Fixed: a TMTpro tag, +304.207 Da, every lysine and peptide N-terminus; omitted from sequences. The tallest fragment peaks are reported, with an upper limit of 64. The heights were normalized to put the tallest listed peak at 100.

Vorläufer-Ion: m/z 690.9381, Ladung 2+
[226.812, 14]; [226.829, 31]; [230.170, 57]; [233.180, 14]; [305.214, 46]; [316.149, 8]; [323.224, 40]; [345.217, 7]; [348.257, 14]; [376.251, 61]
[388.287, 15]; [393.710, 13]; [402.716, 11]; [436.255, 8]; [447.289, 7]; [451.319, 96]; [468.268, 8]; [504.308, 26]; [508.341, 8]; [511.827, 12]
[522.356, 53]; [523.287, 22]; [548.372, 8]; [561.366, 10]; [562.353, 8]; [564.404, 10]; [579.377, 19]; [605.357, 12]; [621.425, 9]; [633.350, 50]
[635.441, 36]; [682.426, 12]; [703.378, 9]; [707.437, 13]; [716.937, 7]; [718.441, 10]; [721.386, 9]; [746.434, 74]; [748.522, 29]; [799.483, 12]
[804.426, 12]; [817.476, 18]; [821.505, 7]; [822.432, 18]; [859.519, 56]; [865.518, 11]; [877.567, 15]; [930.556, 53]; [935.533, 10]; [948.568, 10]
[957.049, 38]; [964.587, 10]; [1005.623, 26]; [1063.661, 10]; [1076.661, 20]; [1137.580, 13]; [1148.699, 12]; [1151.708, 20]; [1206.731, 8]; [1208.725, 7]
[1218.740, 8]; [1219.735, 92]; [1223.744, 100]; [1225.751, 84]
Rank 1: AQELLAK
Probability: 0.99
Modified residues: only the fixed ones
Molecular formula: C50[13C]14H111N11[15N]4O17
Theoretical neutral mass: 1379.8633 Da
Mass error: -1.2 ppm
Explained intensity: 43%
Protein: ABC-type Dipeptide transport protein, periplasmic (dppA, Q6MQU9)
Taxon: Bdellovibrio bacteriovorus
Precursor neutral mass: 1379.862 Da
Residues the ladder does not order: none
Peaks accounted for: 305.21: tag ion, 348.26: a1, 376.25: b1, 451.32: y1, 504.31: b2, 522.36: y2, 605.36: a3, 633.35: b3, 635.44: y3, 682.43: precursor-NH3++, 718.44: a4, 746.43: b4, 748.52: y4, 859.52: b5, 877.57: y5, 930.56: b6, 1005.62: y6
Probable second peptide in the scan: MSPTTVTDPMQQK, 3+, precursor 691.37. Ions: 523.29: b2, 579.38: y2, 707.44: y3, 721.39: b4, 822.43: b5, 935.53: y5, 1137.58: b8

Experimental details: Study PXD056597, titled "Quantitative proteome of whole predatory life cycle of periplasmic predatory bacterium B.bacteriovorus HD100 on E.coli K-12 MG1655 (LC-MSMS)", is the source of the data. The specimen is from Bdellovibrio bacteriovorus HD100. Sample conditions: strain: HD100 and K-12 MG1655; material: cell pellet; genotype: wild type; medium: Ca/HEPES buffer. The peptides come from proteins digested with trypsin. The peptides were measured on Orbitrap Fusion Lumos.